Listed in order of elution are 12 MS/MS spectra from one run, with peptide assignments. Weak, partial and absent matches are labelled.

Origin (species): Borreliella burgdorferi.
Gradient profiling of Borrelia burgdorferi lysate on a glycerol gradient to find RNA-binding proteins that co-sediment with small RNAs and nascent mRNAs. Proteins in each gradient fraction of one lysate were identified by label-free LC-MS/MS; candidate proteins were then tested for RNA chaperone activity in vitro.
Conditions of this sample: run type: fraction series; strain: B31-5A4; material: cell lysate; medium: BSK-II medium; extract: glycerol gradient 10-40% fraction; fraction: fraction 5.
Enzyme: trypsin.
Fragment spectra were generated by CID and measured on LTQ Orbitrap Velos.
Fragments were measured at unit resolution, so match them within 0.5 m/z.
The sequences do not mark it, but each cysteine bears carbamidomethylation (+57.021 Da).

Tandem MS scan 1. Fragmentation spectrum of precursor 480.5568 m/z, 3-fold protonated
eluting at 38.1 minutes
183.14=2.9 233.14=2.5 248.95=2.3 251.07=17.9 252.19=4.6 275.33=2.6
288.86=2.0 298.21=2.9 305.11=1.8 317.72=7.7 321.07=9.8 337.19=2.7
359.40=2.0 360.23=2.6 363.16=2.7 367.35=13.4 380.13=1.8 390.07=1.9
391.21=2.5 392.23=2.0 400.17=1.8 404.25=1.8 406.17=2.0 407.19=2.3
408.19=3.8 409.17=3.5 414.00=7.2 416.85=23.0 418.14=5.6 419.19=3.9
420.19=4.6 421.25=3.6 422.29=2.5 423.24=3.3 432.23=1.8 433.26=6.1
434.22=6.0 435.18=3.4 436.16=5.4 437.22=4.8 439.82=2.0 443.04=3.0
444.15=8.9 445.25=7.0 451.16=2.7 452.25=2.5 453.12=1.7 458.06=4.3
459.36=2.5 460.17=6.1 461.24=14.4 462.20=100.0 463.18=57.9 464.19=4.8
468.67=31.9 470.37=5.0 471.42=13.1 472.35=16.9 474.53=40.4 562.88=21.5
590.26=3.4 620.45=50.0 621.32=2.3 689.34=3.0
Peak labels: y10++ = 620.45 | precursor-H2O+++ = 474.53 | y7++ = 416.85 | y9++ = 562.88 | y8-H2O++ = 472.35 | b8++ or b4-H2O = 461.24 | y6++ = 367.35 | y2 = 275.33
Putative IDs: {"EADYEVVDEDKK": "75%"}
Neutral mass: 1438.649 Da

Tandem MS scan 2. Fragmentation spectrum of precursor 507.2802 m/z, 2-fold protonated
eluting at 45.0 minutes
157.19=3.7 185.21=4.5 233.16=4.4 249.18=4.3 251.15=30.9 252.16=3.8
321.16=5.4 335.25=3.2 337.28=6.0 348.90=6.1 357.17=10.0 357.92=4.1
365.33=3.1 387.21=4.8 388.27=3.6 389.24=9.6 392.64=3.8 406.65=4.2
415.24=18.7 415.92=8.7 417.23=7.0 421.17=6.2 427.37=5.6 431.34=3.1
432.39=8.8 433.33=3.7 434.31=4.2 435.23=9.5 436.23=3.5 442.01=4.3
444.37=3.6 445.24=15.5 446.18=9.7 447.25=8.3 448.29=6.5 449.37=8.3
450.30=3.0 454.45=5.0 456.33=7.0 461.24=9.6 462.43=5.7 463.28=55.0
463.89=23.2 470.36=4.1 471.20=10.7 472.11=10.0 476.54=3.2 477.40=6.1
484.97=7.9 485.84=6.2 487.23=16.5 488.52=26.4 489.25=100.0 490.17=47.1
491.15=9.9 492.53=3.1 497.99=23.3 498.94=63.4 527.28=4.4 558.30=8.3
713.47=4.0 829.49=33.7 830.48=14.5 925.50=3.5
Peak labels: -
Putative IDs: no peptide assigned
Neutral mass: 1012.546 Da

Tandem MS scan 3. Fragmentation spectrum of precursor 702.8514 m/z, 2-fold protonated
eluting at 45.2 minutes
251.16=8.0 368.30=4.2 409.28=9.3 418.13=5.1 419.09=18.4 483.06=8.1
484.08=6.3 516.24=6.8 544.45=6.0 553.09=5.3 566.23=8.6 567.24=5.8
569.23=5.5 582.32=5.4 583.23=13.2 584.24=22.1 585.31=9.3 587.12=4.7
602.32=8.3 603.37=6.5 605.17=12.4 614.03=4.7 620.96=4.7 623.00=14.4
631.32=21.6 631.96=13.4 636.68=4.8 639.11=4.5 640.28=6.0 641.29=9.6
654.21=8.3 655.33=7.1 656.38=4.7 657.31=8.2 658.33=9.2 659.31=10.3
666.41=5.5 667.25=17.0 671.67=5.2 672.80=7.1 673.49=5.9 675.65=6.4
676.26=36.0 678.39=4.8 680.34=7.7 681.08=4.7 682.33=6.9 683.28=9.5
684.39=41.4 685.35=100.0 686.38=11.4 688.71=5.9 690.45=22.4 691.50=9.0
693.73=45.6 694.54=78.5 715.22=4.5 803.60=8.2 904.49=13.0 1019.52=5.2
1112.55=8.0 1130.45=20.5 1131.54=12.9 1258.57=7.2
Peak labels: -
Putative IDs: no reliable match
Neutral mass: 1403.688 Da

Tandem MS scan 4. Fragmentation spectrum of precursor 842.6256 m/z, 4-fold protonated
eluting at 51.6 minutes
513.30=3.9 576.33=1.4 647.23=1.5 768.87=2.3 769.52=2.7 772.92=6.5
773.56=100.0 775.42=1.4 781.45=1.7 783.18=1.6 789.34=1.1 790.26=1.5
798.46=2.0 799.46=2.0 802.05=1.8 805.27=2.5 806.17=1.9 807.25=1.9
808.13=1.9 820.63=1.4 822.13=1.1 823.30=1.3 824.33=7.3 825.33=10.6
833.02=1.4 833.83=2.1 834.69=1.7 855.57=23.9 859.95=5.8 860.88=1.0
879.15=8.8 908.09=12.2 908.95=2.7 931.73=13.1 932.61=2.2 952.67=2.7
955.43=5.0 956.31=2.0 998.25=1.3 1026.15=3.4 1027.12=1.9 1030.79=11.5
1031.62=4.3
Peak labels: -
Putative IDs: no peptide assigned
Neutral mass: 3366.473 Da

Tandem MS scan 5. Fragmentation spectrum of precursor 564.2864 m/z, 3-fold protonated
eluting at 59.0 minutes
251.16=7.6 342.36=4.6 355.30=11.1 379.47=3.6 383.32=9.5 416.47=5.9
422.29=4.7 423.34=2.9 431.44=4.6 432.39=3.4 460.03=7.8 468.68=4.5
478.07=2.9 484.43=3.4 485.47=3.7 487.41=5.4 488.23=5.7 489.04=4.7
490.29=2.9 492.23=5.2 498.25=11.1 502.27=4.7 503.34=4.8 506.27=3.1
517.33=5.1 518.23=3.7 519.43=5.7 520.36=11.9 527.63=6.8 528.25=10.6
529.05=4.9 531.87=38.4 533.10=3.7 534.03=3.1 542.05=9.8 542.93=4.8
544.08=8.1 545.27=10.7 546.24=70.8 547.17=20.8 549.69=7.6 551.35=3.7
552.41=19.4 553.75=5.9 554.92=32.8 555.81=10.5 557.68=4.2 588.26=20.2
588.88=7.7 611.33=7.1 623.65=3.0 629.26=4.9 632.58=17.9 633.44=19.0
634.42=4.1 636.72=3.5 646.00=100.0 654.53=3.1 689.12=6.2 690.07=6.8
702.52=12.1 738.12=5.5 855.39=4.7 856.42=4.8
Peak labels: y11++ = 646.00 | y9++ = 531.87 | y10++ = 588.26 | y12++ = 702.52 | b5-H2O = 498.25 | b10-H2O++ = 528.25 | b4-H2O = 383.32 | b6-H2O = 611.33 | y4 = 487.41
Putative IDs: {"ESAIDLSNDKMALQR": "98%"}
Monoisotopic mass: 1689.8356 Da
Intensity explained: 32%
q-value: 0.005
Species: Borreliella burgdorferi
Neutral mass: 1689.837 Da
Order taken from the database: E1-A3, S7-M11, A12-R15

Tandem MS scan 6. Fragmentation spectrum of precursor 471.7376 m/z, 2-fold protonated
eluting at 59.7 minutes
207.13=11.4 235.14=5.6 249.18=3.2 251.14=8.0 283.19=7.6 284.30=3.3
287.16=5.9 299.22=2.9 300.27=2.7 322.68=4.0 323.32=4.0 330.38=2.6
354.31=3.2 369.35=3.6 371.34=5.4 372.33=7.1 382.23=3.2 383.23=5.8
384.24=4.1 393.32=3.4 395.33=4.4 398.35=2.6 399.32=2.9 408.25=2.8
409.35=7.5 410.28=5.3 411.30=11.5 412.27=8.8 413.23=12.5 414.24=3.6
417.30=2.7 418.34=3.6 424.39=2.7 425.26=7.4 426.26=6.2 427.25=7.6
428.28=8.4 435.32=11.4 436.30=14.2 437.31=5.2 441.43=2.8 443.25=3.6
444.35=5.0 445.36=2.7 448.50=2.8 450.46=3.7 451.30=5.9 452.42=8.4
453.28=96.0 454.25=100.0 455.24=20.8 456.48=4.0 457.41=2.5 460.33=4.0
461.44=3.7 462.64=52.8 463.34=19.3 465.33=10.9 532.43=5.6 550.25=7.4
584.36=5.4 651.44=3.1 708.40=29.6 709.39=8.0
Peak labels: precursor-H2O++ = 462.64 | y6 = 708.40 | a2 = 207.13 | y7++ = 428.28 | y6 iso1 = 709.39 | y4 = 550.25 | b2 = 235.14 | b4 = 393.32
Putative IDs: {"SFGTFEVR": "30%"}
Neutral mass: 941.461 Da

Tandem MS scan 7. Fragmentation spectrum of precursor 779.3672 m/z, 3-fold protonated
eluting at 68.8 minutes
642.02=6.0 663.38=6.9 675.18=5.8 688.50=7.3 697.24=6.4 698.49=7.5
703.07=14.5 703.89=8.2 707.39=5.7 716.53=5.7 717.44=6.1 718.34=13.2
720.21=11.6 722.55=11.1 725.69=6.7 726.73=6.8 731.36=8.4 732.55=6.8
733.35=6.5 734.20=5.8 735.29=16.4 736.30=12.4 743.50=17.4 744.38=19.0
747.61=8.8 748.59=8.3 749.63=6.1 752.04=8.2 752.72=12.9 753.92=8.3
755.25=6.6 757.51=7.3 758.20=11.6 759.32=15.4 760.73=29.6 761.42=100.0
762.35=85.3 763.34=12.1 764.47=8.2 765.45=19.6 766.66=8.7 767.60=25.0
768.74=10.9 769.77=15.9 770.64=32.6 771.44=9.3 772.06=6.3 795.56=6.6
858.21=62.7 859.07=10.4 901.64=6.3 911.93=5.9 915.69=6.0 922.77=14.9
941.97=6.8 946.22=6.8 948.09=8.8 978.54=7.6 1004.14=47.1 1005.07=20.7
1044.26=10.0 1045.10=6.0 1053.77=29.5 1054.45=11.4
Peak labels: -
Putative IDs: no peptide assigned
Neutral mass: 2335.080 Da

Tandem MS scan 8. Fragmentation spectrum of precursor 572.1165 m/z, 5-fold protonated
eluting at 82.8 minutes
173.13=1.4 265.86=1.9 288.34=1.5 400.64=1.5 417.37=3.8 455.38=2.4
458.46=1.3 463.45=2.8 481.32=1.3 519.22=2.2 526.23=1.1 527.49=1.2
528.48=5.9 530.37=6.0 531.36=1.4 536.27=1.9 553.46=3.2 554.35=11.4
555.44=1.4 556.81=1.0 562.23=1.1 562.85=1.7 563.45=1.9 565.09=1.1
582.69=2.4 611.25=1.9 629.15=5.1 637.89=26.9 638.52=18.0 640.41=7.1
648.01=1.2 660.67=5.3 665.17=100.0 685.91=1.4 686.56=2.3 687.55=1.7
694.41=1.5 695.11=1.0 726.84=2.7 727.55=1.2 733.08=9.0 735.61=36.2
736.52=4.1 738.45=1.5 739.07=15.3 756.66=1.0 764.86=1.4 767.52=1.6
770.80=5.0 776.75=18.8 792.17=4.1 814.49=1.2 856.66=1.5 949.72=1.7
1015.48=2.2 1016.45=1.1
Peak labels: -
Putative IDs: no peptide assigned
Neutral mass: 2855.546 Da

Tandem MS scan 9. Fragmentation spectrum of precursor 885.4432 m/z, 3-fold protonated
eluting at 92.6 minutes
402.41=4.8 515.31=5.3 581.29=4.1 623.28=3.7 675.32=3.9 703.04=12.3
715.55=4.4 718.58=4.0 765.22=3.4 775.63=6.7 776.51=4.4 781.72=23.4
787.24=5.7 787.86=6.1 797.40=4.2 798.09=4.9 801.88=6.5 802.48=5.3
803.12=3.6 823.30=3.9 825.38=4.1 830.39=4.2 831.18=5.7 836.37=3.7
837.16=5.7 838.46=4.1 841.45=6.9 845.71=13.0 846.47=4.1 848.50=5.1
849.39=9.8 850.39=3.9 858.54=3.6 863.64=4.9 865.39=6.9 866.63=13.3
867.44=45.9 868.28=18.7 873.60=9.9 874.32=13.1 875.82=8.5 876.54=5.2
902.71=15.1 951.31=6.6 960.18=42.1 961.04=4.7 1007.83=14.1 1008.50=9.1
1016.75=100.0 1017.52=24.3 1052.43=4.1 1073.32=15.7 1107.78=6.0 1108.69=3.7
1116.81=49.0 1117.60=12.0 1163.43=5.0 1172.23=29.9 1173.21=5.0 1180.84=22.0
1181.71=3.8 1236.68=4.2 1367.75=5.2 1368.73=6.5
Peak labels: y17++ = 1016.75 | y19++ = 1116.81 | y16++ = 960.18 | y20-H2O+++ or y20-NH3+++ = 781.72 | y20++ = 1180.84 | y18++ = 1073.32 | y15++ = 902.71 | y14++ = 845.71 | y11++ = 703.04 | y13++ = 801.88 | y7-H2O = 876.54 | b9 = 1052.43 | b5 = 623.28
Putative IDs: {"FFQSLLDNSPTPYHLVNYIEEK": "90%"}
Monoisotopic mass: 2653.3064 Da
Intensity explained: 44%
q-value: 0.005
Species: Borreliella burgdorferi
Neutral mass: 2653.308 Da
Order taken from the database: P10-T11, P12-K22

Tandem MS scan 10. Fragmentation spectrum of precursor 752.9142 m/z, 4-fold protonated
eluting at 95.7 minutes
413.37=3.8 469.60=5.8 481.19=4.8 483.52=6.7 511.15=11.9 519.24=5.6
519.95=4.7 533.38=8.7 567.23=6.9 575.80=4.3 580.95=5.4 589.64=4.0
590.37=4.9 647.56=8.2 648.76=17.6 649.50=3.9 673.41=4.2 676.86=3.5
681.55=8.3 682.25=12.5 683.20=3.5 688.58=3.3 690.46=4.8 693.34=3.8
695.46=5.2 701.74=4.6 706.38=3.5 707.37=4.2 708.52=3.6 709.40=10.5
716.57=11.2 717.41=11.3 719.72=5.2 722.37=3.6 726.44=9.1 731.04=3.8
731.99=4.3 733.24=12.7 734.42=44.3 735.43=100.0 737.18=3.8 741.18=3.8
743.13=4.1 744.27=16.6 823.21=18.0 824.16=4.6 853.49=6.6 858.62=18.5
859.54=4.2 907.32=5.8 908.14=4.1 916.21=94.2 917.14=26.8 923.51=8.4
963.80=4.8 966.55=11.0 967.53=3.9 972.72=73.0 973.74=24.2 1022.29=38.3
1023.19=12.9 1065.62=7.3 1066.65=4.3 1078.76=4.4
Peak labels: y16++ = 916.21 | y17++ = 972.72 | y18++ = 1022.29 | y15++ = 858.62 | y14++ = 823.21 | y17+++ = 648.76 | y6 = 744.27 | y13+++ = 511.15 | b9 = 966.55 | y6-H2O = 726.44 | b10++ = 533.38 | y25+++ = 923.51 | b12++ = 647.56 | b10 = 1065.62 | b8 = 853.49 | y19++ = 1078.76 | b10 iso1 = 1066.65 | b9 iso1 = 967.53 | b7-H2O = 706.38
Putative IDs: {"IKNPITGEIVLDANEEISEAKIELLEK": "90%"}
Monoisotopic mass: 3007.6329 Da
Intensity explained: 46%
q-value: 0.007
Species: Borreliella burgdorferi
Neutral mass: 3007.628 Da
Order taken from the database: I1-K2, N3-E8, E15-K21, I22-K27

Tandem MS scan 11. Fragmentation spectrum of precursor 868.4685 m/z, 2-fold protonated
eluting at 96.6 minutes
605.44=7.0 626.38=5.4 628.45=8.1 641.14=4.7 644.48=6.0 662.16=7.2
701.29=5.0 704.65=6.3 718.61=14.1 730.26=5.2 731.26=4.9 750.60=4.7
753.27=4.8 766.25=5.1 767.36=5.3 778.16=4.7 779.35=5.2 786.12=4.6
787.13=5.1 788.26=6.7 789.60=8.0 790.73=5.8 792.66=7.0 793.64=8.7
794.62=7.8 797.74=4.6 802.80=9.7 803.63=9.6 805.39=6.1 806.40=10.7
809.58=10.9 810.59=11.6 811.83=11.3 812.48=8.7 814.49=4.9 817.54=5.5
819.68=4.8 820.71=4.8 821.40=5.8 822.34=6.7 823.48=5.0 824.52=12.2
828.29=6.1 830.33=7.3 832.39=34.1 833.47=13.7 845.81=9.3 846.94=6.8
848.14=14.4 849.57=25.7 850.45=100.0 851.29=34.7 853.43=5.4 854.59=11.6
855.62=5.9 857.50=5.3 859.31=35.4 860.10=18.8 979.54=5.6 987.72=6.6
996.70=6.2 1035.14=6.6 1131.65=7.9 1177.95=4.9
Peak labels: -
Putative IDs: unknown
Neutral mass: 1734.922 Da

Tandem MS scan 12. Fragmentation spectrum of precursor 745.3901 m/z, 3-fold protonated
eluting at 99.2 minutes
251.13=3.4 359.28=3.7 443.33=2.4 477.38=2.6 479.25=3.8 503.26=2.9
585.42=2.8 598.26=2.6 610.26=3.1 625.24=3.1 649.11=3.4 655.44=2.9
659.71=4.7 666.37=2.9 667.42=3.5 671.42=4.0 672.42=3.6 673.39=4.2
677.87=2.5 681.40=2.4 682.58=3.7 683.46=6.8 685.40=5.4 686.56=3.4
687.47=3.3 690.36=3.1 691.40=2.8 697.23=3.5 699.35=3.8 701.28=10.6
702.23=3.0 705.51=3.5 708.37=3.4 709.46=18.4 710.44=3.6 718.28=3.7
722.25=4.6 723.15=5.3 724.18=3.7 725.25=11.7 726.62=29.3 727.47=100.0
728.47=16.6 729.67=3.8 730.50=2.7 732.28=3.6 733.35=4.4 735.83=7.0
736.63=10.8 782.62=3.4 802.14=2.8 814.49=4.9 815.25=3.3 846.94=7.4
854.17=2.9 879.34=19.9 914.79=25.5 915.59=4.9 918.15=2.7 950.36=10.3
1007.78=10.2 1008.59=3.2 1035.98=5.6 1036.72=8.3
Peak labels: y16++ = 914.79 | y15++ = 879.34 | y17++ = 950.36 | y18++ = 1007.78 | y14++ = 814.49 | y12++ = 705.51 | y5 = 585.42
Putative IDs: {"YGDAAEM(ox)AILELVEKPLKVE": "80%"}
Neutral mass: 2233.148 Da